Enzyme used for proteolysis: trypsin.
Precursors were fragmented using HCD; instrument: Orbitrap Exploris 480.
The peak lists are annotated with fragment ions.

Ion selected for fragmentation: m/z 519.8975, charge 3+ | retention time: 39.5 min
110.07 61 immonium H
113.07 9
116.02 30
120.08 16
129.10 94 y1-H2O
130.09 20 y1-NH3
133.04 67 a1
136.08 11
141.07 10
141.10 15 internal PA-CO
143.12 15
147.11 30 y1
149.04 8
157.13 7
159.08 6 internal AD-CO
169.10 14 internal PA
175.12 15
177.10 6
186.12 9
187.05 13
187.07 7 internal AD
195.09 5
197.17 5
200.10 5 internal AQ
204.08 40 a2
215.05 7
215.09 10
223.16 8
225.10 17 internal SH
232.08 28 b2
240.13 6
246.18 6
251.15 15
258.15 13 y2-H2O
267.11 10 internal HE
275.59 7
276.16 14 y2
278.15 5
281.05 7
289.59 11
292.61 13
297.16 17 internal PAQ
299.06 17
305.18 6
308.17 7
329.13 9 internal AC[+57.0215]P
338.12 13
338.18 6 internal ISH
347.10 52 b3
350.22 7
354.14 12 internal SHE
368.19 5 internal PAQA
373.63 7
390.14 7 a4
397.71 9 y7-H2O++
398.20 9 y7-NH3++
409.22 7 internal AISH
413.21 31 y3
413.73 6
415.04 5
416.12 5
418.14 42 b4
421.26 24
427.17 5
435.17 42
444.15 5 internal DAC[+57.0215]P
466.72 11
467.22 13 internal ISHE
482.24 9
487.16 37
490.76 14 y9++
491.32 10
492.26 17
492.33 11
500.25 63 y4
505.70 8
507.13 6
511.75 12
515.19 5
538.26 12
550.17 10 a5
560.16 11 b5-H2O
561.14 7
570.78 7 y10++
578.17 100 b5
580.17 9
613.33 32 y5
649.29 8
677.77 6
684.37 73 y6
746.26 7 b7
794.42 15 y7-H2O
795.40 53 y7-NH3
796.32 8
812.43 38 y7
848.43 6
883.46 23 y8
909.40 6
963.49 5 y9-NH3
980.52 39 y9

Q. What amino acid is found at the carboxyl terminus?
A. Lysine (K)

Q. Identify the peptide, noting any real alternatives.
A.
1. C[+57.0215]ADAC[+57.0215]PAQAISHEK [almost certain]

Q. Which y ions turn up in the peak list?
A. y1, y2, y3, y4, y5, y6, y7, y8, y9 and y10.